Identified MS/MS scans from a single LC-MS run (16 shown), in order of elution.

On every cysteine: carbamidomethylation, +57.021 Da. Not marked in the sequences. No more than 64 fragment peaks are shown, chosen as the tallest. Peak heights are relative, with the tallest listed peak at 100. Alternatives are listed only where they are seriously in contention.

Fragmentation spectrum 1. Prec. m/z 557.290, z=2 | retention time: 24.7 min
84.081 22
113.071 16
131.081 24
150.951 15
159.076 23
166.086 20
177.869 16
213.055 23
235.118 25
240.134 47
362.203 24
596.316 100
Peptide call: GTVM[+15.9949]LPHGTGK - probable, 90%
Bond coverage: 3 of 10
Fragment annotation: 362.203 = y4+; 596.316 = y6+; 159.076 = b2+; 240.134 = b3-H2O+; 131.081 = a2+; 235.118 = PH internal; 84.081 = imm. K-NH3

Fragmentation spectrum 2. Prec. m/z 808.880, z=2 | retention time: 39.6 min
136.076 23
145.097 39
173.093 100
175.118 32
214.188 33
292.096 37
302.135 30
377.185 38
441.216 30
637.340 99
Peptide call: TAEYCNQLPVHER - probable, 90%
Bond coverage: 5 of 12
Fragment annotation: 175.118 = y1+; 441.216 = y3+; 637.340 = y5+; 173.093 = b2+; 302.135 = b3+; 145.097 = a2+; 136.076 = imm. Y

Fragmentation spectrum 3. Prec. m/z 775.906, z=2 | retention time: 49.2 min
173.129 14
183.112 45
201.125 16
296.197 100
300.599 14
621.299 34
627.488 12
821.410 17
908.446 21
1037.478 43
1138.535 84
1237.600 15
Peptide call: VTLVTESTVSSGASGR - probable, 90%
Bond coverage: 7 of 15
Fragment annotation: 621.299 = y7+; 821.410 = y9+; 908.446 = y10+; 1037.478 = y11+; 1138.535 = y12+; 1237.600 = y13+; 201.125 = b2+; 183.112 = b2-H2O+; 296.197 = b3-H2O+; 173.129 = a2+

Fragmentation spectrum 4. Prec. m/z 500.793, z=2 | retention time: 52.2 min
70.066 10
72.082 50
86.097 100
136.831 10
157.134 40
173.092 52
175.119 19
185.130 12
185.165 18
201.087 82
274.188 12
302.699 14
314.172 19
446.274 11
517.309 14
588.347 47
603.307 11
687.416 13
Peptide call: AELVAAGLTR - confident, 99%
Bond coverage: 6 of 9
Fragment annotation: 175.119 = y1+; 446.274 = y4+; 517.309 = y5+; 588.347 = y6+; 687.416 = y7+; 201.087 = b2+; 314.172 = b3+; 173.092 = a2+; 72.082 = imm. V; 86.097 = imm. L/I

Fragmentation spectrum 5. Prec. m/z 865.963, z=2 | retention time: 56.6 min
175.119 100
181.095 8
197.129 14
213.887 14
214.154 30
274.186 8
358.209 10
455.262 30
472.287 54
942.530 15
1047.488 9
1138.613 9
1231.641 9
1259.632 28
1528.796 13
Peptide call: QLGNYGREEIVPTVR - probable, 90%
Bond coverage: 5 of 14
Fragment annotation: 175.119 = y1+; 274.186 = y2+; 472.287 = y4+; 942.530 = y8+; 1047.488 = b9+; 1259.632 = b11+; 358.209 = y3-NH3+; 455.262 = y4-NH3+; 1138.613 = y10-NH3+; 214.154 = a2+; 1231.641 = a11+; 197.129 = VP internal

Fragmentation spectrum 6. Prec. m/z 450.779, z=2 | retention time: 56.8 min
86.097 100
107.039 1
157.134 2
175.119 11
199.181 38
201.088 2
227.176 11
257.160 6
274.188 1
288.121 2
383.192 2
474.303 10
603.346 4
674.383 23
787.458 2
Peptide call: LLAESIVR - confident, 99%
Bond coverage: 5 of 7
Fragment annotation: 175.119 = y1+; 274.188 = y2+; 474.303 = y4+; 603.346 = y5+; 674.383 = y6+; 227.176 = b2+; 257.160 = y2-NH3+; 199.181 = a2+; 201.088 = AE internal; 288.121 = AES internal; 86.097 = imm. L/I

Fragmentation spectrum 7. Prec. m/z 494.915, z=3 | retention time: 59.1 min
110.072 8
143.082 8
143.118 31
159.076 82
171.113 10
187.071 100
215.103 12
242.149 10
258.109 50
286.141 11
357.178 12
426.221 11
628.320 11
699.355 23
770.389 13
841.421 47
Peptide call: DAVDAAVAAATTHGGR - probable, 90%
Bond coverage: 7 of 15
Fragment annotation: 426.221 = y4+; 628.320 = y6+; 699.355 = y7+; 770.389 = y8+; 841.421 = y9+; 187.071 = b2+; 286.141 = b3+; 159.076 = a2+; 143.082 = AA internal; 143.118 = AV-CO internal; 171.113 = AV internal; 215.103 = VD internal; 242.149 = AAV internal; 258.109 = DAA internal; 357.178 = AVDA internal; 110.072 = imm. H

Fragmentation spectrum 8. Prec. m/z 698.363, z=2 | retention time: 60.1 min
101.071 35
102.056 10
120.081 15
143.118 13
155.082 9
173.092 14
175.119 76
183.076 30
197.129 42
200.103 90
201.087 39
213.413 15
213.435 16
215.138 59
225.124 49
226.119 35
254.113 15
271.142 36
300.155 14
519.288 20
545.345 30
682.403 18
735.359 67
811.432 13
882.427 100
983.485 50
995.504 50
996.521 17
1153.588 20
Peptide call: ELGLGDEHSGILR - confident, 99%
Bond coverage: 7 of 12
Fragment annotation: 175.119 = y1+; 545.345 = y5+; 682.403 = y6+; 811.432 = y7+; 983.485 = y9+; 1153.588 = y11+; 300.155 = b3+; 225.124 = b2-H2O+; 102.056 = a1+; 215.138 = a2+

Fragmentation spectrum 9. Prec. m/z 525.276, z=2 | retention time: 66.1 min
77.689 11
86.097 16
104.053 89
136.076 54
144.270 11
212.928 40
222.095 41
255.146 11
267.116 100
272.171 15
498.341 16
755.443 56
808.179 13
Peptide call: MYGAEILPR - probable, 90%
Bond coverage: 3 of 8
Fragment annotation: 272.171 = y2+; 498.341 = y4+; 755.443 = y7+; 255.146 = y2-NH3+; 267.116 = a2+; 86.097 = imm. L/I; 104.053 = imm. M; 136.076 = imm. Y

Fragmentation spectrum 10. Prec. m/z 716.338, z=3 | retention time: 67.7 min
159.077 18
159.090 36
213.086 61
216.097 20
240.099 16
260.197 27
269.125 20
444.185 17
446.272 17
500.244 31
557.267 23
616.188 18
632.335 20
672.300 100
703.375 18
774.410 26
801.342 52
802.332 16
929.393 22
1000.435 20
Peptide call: DRVEGDEQASANTAAADWLK - confident, 99%
Bond coverage: 11 of 19
Fragment annotation: 260.197 = y2+; 446.272 = y3+; 632.335 = y5+; 703.375 = y6+; 774.410 = y7+; 500.244 = b4+; 557.267 = b5+; 672.300 = b6+; 801.342 = b7+; 929.393 = b8+; 1000.435 = b9+; 159.077 = AS internal; 216.097 = NT internal; 444.185 = AADW internal; 159.090 = imm. W

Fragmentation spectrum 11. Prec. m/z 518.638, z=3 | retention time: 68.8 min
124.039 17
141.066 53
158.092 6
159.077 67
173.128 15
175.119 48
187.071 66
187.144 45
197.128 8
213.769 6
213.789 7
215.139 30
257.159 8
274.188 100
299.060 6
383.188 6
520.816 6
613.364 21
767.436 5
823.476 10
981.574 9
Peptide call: GELTLTVARPIEVR - probable, 90%
Bond coverage: 5 of 13
Fragment annotation: 175.119 = y1+; 274.188 = y2+; 613.364 = y5+; 520.816 = y9++; 187.071 = b2+; 158.092 = y1-NH3+; 257.159 = y2-NH3+; 823.476 = y7-NH3+; 383.188 = b4-H2O+; 767.436 = b8-H2O+; 159.077 = a2+; 187.144 = LT-CO internal; 197.128 = LT-H2O internal; 215.139 = LT internal

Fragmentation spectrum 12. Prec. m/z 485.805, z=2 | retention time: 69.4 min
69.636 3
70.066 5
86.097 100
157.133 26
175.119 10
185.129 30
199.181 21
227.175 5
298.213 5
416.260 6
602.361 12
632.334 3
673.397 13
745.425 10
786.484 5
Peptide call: LALASVGALR - confident, 99%
Bond coverage: 5 of 9
Fragment annotation: 175.119 = y1+; 416.260 = y4+; 602.361 = y6+; 673.397 = y7+; 786.484 = y8+; 185.129 = b2+; 298.213 = b3+; 157.133 = a2+; 86.097 = imm. L/I

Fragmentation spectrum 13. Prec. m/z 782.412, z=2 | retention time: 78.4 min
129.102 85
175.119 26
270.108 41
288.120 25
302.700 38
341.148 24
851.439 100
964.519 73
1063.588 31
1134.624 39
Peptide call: DATAAAVLSANYVAAR - probable, 90%
Bond coverage: 6 of 15
Fragment annotation: 175.119 = y1+; 851.439 = y8+; 964.519 = y9+; 1063.588 = y10+; 1134.624 = y11+; 288.120 = b3+; 270.108 = b3-H2O+; 341.148 = b4-H2O+

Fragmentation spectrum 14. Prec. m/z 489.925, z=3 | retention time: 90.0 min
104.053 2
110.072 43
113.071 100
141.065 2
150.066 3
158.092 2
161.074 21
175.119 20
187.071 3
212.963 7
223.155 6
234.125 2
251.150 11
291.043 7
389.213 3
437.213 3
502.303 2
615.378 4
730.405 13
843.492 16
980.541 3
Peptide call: GMGELHLDILVDR - confident, 99%
Bond coverage: 7 of 12
Fragment annotation: 175.119 = y1+; 389.213 = y3+; 502.303 = y4+; 615.378 = y5+; 730.405 = y6+; 843.492 = y7+; 980.541 = y8+; 158.092 = y1-NH3+; 161.074 = a2+; 187.071 = GE internal; 223.155 = LH-CO internal; 251.150 = LH internal; 437.213 = GELH internal; 104.053 = imm. M; 110.072 = imm. H

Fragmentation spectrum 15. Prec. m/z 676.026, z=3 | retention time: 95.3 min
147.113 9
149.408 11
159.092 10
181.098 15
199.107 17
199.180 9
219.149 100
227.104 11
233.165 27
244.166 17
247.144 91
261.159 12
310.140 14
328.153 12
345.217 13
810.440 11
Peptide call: FVILPTEWTEASGHLTPK - probable, 90%
Bond coverage: 5 of 17
Fragment annotation: 147.113 = y1+; 244.166 = y2+; 345.217 = y3+; 810.440 = y8+; 247.144 = b2+; 219.149 = a2+; 181.098 = PT-H2O internal; 199.107 = PT internal; 310.140 = PTE-H2O internal; 328.153 = PTE internal; 159.092 = imm. W

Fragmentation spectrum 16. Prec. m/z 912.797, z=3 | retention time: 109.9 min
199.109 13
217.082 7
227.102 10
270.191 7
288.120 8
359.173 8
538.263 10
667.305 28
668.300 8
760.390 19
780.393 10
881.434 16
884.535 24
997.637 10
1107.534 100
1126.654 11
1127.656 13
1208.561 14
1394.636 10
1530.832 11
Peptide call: IRIPGLSFLESEGETPETIEAYER - probable, 90%
Bond coverage: 11 of 23
Fragment annotation: 538.263 = y4+; 667.305 = y5+; 780.393 = y6+; 881.434 = y7+; 1107.534 = y9+; 1208.561 = y10+; 1394.636 = y12+; 270.191 = b2+; 884.535 = b8+; 997.637 = b9+; 1126.654 = b10+; 199.109 = TP internal; 217.082 = ES internal; 227.102 = PE internal; 288.120 = GET internal; 1127.656 = b10+ 13C

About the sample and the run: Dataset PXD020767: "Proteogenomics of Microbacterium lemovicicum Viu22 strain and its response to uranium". Material from Microbacterium sp. LEw-1055 was analysed. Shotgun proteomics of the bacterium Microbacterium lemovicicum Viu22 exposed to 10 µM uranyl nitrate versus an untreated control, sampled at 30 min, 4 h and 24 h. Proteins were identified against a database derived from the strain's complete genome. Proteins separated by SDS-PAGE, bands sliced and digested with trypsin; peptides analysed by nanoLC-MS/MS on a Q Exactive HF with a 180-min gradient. Sample conditions: strain: Viu22. Digestion enzyme: trypsin. The mass spectrometer used for acquisition was Q Exactive HF.